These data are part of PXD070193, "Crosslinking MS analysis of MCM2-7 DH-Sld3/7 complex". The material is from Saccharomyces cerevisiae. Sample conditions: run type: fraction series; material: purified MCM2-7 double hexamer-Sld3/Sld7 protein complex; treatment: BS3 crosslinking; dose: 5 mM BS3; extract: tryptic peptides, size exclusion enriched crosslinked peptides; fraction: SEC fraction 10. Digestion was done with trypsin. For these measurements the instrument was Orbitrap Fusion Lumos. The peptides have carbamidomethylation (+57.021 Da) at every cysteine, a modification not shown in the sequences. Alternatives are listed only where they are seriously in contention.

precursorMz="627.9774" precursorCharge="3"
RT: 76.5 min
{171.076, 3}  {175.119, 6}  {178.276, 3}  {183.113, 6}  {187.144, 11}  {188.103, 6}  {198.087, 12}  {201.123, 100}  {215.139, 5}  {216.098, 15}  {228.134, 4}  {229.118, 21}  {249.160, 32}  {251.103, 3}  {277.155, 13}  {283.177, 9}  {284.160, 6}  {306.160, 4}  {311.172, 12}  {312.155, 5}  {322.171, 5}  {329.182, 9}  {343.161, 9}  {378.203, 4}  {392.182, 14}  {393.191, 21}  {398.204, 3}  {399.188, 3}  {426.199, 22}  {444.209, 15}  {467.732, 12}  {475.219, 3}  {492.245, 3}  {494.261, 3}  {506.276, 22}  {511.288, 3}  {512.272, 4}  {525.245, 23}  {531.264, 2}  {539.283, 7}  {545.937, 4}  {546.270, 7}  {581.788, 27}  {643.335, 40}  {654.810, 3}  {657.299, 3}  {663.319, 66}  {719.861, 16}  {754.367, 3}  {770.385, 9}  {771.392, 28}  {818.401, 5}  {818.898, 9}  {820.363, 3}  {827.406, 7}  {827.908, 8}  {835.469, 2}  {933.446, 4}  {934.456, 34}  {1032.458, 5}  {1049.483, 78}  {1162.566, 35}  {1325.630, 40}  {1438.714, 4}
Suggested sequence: DLNTIYIDYQHLSMR (99%)
Calculated mass: 1880.9091 Da
Mass error: +0.7 ppm
Explained intensity: 91%
Cleavages seen: 13 of 14
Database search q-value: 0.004
Protein: DNA replication licensing factor MCM6 (MCM6, P53091)
Residues: 147-161
Organism: Saccharomyces cerevisiae
Specificity: one end was not made by the enzyme
Order not fixed by the main ion series: D1-L2
Marked peaks: 201.12 = a2; 1049.48 = y8; 663.32 = y10^2; 643.34 = y5; 1325.63 = y10; 1162.57 = y9; 934.46 = y7; 249.16 = int. IY-CO; 771.39 = y6; 581.79 = y9^2; 525.25 = y8^2; 426.20 = b4-H2O; 506.28 = y4; 393.19 = y3; 229.12 = b2; 719.86 = y11^2; 444.21 = b4; 216.10 = int. NT; 392.18 = int. YID; 277.16 = int. IY; 198.09 = int. NT-H2O; 467.73 = y7^2; 311.17 = int. LNT-H2O; 187.14 = int. TI-CO; 818.90 = y13-NH3^2; 770.39 = y12^2; 343.16 = b3; 329.18 = int. LNT; 827.91 = y13^2 13C; 827.41 = y13^2; 539.28 = b5-H2O; 188.10 = int. NT-CO; 175.12 = y1; 215.14 = int. TI; 322.17 = y5^2; 818.40 = y13-H2O^2; 1032.46 = y8-NH3; 1438.71 = y11; 378.20 = int. TIY; 228.13 = int. LN; 306.16 = y2; 492.25 = int. NTIY; 754.37 = y6-NH3; 654.81 = y10-NH3^2